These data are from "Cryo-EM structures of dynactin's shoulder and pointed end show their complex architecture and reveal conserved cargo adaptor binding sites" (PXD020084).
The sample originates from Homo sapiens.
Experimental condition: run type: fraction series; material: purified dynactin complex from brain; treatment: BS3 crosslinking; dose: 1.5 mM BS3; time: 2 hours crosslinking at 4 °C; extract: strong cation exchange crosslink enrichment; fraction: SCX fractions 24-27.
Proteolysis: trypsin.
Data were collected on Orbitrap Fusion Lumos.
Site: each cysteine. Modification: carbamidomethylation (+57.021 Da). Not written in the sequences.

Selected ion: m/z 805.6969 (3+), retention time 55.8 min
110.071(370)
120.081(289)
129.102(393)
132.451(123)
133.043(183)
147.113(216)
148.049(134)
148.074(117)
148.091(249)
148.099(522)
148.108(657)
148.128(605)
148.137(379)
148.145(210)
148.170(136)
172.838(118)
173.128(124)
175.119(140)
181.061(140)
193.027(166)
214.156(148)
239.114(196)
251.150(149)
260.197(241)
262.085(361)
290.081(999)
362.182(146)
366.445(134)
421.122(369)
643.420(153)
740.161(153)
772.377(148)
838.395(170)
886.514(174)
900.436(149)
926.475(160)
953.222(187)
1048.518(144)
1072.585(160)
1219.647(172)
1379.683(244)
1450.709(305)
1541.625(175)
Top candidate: CEMASTGEVACFGEGIHTAFLK
Conf.: probable, 90%
Molecular formula: C103H159N27O34S3
Precursor mass error: -0.7 ppm
From protein: Carbamoyl-phosphate synthase [ammonia], mitochondrial (CPS1, P31327)
Residues: 1327-1348
Observed mass: 2414.069 Da
Residues whose order the peaks leave open: C1-E2, A4-V9, G13-E14, G15-F20
Fragment ions: b2 at 290.08 | y1-H2O at 129.10 | immonium H at 110.07 | b3 at 421.12 | a2 at 262.09 | y13 at 1450.71 | immonium F at 120.08 | y12 at 1379.68 | y2 at 260.20 | y1 at 147.11 | a1 at 133.04 | y8 at 886.51 | y11 at 1219.65 | y10 at 1072.59